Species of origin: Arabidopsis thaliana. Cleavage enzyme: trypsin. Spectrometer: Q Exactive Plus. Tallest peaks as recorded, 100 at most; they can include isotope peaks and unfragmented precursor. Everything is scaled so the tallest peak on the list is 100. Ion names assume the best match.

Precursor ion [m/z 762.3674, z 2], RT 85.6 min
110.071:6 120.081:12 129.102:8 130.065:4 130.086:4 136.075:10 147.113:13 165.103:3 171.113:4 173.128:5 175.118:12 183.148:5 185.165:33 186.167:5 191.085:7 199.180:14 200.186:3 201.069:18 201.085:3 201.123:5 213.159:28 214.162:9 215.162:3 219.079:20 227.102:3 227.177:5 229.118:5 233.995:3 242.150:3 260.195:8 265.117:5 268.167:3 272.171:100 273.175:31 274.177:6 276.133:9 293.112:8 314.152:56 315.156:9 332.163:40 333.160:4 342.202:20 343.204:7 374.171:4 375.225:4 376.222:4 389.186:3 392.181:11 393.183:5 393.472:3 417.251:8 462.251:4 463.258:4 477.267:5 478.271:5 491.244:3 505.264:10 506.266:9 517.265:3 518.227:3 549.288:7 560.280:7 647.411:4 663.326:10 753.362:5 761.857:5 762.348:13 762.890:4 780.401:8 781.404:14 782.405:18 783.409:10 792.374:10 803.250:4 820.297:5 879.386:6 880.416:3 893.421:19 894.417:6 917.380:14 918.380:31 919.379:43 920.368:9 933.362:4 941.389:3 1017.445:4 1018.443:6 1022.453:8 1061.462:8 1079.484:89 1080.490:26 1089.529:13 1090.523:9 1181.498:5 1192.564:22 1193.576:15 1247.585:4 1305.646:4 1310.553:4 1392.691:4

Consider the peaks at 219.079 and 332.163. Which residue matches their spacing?
A gap of 113.084 fits leucine or isoleucine (L/I), residue mass 113.084.

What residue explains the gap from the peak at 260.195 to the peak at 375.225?
Observed difference: 115.030. Matching residue: aspartate (D). Residue mass: 115.027.

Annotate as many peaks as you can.
147.113 y1 +K, 260.195 y2 +I, 375.225 y3 +D, 462.251 y4 +S, 549.288 y5 +S, 663.326 y6 +N, 792.374 y7 +E, 893.421 y8 +T, 1022.453 y9 +E, 1079.484 y10 +G, 1192.564 y11 +I, 1305.646 y12 +L, 1392.691 y13 +S, 219.079 b2 +MS, 332.163 b3 +L, 129.102 y1-H2O, 130.086 y1-NH3, 1061.462 y10-H2O, 201.069 b2-H2O, 314.152 b3-H2O, 191.085 a2, 753.362 precursor-H2O++, 315.156 b3-H2O isotope, 894.417 y8 isotope, 1080.490 y10 isotope, 1193.576 y11 isotope

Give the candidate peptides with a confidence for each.
MSLIGETENSSDIK
Estimated confidence: high, 99%

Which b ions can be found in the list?
b2 and b3.

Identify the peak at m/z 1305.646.
The ion y12 accounts for m/z 1305.646: the last 12 residues (LIGETENSSDIK), charge 1+.

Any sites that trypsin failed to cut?
There are none.

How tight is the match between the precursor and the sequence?
Error +1.2 ppm vs. calculated m/z 762.3665.